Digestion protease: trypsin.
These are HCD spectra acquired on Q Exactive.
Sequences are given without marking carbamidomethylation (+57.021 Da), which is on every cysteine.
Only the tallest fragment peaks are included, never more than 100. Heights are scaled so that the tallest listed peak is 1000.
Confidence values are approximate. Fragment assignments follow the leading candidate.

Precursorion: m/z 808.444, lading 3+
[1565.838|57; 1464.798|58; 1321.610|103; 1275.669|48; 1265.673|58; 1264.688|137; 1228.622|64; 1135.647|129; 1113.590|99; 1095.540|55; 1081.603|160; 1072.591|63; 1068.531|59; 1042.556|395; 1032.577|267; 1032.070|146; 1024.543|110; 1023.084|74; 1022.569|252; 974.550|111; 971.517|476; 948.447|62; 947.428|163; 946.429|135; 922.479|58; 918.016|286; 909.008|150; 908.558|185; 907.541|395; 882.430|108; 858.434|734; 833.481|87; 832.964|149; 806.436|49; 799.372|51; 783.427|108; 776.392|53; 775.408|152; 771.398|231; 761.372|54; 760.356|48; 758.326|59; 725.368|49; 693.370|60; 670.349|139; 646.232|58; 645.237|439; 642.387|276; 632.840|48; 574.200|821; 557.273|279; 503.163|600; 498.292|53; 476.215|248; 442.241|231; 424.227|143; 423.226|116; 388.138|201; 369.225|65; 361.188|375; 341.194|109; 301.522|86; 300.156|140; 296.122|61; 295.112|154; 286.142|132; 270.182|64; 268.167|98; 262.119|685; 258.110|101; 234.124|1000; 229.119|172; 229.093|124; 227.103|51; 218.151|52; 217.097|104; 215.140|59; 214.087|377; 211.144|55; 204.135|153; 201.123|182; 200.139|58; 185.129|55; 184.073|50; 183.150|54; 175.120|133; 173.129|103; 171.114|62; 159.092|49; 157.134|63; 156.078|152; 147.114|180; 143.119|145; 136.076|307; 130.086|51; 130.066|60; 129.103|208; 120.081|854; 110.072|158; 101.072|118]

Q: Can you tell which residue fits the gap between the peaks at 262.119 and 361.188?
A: The residue matching the gap of 99.069 is valine (V), residue mass 99.068.

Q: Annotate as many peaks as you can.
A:
- y1 +K, 147.11
- y2 +A, 218.15
- y6, 642.39
- y8 +HK, 907.54
- y9 +N[+0.9840], 1022.57
- y10 +I, 1135.65
- y11 +E, 1264.69
- y11++, 632.84
- y13 +SI, 1464.80
- y14 +T, 1565.84
- y14++, 783.43
- y15++ +V, 832.96
- y17++ +GI, 918.02
- y18++ +I, 974.55
- y19++ +D, 1032.07
- y20++ +V, 1081.60
- b2 +NF, 262.12
- b3 +V, 361.19
- b4 +D, 476.22
- y1-H2O, 129.10
- y1-NH3, 130.09
- y2-H2O, 200.14
- y2-NH3, 201.12
- y17-H2O++, 909.01
- y19-H2O++, 1023.08
- y20-H2O++, 1072.59
- a2, 234.12
- int. GIV, 270.18
- int. DIG, 286.14
- int. EVA, 300.16
- imm H, 110.07
- imm F, 120.08
- y19++ iso1, 1032.58

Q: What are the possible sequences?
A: NFVDIGIVTSIEIN[+0.9840]HKPVEVAK
ID confidence: very high

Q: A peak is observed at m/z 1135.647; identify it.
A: The signal at m/z 1135.647 is annotated y10: the last 10 residues (INHKPVEVAK), charge 1+.

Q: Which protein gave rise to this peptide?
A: Eukaryotic translation initiation factor 5B (EIF5B, A0A8V0YTY9, Gallus gallus), residues 1148 to 1169.